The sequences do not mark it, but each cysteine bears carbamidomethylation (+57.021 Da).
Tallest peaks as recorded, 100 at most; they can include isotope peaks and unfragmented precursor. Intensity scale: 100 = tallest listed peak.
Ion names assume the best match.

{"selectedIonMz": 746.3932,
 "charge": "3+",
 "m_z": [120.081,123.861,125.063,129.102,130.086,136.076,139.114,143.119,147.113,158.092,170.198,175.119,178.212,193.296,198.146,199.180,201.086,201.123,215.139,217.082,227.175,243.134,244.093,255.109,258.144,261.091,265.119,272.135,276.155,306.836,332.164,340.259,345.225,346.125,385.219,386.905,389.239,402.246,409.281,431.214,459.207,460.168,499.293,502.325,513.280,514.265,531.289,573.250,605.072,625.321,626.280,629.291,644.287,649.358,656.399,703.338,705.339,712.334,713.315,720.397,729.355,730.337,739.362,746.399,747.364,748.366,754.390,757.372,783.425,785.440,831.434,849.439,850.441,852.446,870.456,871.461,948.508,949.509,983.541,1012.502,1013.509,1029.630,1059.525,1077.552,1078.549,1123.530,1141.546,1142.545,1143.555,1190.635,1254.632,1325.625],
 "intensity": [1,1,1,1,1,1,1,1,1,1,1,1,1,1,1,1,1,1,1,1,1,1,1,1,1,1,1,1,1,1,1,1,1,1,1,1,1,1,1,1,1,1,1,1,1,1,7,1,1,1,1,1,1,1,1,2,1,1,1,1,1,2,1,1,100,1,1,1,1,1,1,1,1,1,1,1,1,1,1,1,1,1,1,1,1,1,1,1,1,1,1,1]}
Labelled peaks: y1 = 147.113, y2 = 276.155, y3 = 389.239, y4 = 502.325, y5 = 649.358, y6 = 720.397, y7 = 849.439, y8 = 1012.502, y9 = 1141.546, y10 = 1254.632, b2 = 227.175, b3 = 340.259, b8 = 783.425, b9 = 870.456, b10 = 983.541, y1-H2O = 129.102, y1-NH3 = 130.086, y2-H2O = 258.144, y6-CH4SO = 656.399, y7-CH4SO = 785.440, y7-H2O = 831.434, y8-CH4SO = 948.508, y9-CH4SO = 1077.552, y9-H2O = 1123.530, y10-CH4SO = 1190.635, b9-H2O = 852.446, a2 = 199.180, parent^3 = 746.399, int. GGE = 244.093, int. AM(ox)I = 332.164, int. EES = 346.125, int. EESL = 459.207, immonium Y = 136.076, y7 M+1 = 850.441, b9 M+1 = 871.461, y8-CH4SO M+1 = 949.509, y8 M+1 = 1013.509, y9-CH4SO M+1 = 1078.549, y9 M+1 = 1142.545, y9 M+2 = 1143.555
Call: IILAGGEESLIEYEAM(ox)ILEK (confident)
Modifications: oxidation on M16; Molecular formula: C100H165N21O34S; Theoretical neutral mass: 2236.1549 Da; Error: +1.3 ppm; Intensity explained: 14%; Backbone bonds with an ion: 14 of 19; Neutral mass: 2236.158 Da

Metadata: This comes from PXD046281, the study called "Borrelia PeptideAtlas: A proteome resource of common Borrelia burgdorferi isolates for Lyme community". The analysed material came from Borreliella burgdorferi.